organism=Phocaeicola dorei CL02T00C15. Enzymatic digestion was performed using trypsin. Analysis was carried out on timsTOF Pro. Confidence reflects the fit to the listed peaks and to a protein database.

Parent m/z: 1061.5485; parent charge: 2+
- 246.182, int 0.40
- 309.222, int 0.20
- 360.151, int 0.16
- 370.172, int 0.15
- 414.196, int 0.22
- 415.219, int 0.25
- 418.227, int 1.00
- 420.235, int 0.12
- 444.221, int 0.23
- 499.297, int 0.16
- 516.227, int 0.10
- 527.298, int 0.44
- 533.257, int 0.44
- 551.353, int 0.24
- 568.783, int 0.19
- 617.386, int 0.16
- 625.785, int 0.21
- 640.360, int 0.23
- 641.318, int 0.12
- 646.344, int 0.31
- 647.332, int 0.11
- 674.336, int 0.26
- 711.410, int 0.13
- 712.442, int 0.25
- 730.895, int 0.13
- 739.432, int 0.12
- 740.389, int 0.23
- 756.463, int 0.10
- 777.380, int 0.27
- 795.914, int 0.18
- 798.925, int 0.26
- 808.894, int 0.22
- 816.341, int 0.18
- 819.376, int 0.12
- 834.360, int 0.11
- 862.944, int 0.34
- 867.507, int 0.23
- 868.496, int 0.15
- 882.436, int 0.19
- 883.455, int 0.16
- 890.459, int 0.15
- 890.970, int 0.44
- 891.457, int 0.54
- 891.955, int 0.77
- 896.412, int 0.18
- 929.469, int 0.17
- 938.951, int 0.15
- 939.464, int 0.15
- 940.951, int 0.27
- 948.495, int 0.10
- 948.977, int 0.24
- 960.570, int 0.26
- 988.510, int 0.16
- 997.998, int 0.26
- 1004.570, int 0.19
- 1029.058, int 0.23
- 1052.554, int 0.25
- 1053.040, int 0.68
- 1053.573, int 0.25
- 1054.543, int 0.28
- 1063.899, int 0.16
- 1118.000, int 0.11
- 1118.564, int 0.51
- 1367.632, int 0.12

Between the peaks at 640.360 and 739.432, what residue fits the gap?
Subtraction gives 99.072, which matches the residue mass of valine (V) (99.068).

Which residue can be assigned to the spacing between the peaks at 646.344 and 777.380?
The residue mass of methionine (M) is 131.040, which matches the gap of 131.036.

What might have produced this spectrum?
- LIDGQLVQHGNGIMLDGDVK	99%

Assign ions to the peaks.
m/z 246.182: y2
m/z 414.196: internal IDGQ
m/z 418.227: y4
m/z 516.227: y5-NH3
m/z 533.257: y5
m/z 640.360: b6
m/z 646.344: y6
m/z 739.432: b7
m/z 777.380: y7
m/z 867.507: b8
m/z 882.436: y17-NH3²⁺
m/z 890.459: y8
m/z 890.970: y17²⁺
m/z 929.469: y9-H2O
m/z 938.951: b18²⁺
m/z 939.464: y18-H2O²⁺
m/z 988.510: b19²⁺
m/z 1004.570: b9
m/z 1052.554: precursor-H2O²⁺
m/z 1053.040: precursor-NH3²⁺
m/z 1118.564: y11

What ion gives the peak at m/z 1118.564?
m/z 1118.564 = y11; the last 11 residues (GNGIMLDGDVK), charge 1+.

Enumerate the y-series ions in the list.
y2, y4, y5, y6, y7, y8, y11 and y17.

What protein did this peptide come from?
DUF4374 domain-containing protein (QNN11_04195, A0AA95HMH8), residues 110 to 129; it is shared, with other genes numbering 2.